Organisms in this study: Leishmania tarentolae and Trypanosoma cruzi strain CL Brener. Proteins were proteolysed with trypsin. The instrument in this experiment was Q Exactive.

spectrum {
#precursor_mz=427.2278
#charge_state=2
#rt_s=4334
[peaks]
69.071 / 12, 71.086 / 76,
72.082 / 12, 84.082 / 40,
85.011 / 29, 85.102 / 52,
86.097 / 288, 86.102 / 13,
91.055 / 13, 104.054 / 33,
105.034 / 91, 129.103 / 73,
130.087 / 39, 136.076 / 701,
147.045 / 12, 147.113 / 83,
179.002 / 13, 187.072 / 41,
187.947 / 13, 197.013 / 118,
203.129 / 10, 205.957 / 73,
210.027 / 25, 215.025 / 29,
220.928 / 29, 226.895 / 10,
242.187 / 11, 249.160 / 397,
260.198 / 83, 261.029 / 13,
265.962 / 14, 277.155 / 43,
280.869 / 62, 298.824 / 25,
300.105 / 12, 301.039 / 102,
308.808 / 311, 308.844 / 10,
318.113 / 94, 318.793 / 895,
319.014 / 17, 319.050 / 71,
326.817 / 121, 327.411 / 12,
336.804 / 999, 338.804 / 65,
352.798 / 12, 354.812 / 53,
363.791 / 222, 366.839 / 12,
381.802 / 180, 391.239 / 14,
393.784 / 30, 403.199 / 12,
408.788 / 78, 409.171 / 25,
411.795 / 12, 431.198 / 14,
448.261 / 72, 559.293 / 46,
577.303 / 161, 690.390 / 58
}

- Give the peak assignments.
  147.113 y1
260.198 y2
391.239 y3
448.261 y4
577.303 y5
690.390 y6
277.155 b2
129.103 y1-H2O
130.087 y1-NH3
242.187 y2-H2O
559.293 y5-H2O
249.160 a2
300.105 int EGM-H2O
318.113 int EGM
431.198 int IEGM
84.082 imm K-NH3
86.097 imm L/I
104.054 imm M
136.076 imm Y

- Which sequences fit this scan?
  YIEGMLK [99%]